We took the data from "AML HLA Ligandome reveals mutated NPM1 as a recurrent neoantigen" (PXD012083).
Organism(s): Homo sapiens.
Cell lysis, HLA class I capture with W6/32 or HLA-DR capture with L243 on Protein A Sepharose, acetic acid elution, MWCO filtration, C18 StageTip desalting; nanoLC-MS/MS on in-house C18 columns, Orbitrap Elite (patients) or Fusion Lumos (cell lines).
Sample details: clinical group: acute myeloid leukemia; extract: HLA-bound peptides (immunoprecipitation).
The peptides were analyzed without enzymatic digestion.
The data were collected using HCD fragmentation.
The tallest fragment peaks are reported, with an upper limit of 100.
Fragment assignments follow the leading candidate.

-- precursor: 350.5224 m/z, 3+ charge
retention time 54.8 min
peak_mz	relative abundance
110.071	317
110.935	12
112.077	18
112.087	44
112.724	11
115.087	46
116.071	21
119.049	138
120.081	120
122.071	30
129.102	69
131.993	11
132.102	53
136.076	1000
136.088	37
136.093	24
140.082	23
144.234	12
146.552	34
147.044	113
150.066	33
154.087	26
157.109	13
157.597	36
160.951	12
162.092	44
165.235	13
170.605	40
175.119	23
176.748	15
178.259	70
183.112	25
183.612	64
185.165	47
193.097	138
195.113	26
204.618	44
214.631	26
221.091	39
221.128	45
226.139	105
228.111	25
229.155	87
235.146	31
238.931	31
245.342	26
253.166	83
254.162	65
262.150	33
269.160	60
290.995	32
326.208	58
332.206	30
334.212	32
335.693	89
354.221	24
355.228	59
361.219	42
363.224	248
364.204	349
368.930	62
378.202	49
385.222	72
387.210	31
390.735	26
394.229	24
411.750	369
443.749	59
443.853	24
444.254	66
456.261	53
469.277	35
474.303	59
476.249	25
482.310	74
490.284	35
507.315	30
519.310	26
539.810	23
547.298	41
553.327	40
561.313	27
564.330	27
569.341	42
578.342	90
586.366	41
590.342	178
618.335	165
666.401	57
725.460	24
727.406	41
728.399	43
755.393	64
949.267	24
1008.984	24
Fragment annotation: [(132.10, "y1"), (269.16, "y2"), (170.61, "y3++"), (553.33, "y5"), (666.40, "y6"), (443.75, "y8++"), (221.09, "b2"), (193.10, "a2"), (110.07, "Imm-H"), (112.09, "Imm-R-NH3"), (136.08, "Imm-Y"), (444.25, "y8++ 13C")]
Peptide: YGYLRGAHL (secure)
Mods: none
Elemental formula: C49H72N14O12
Theoretical neutral mass: 1048.5454 Da
Bonds covered: 7 of 8
From protein: Ribosome biogenesis protein BMS1 homolog (BMS1, Q14692)
Organism: Homo sapiens
Order not shown by the fragments: R5-G6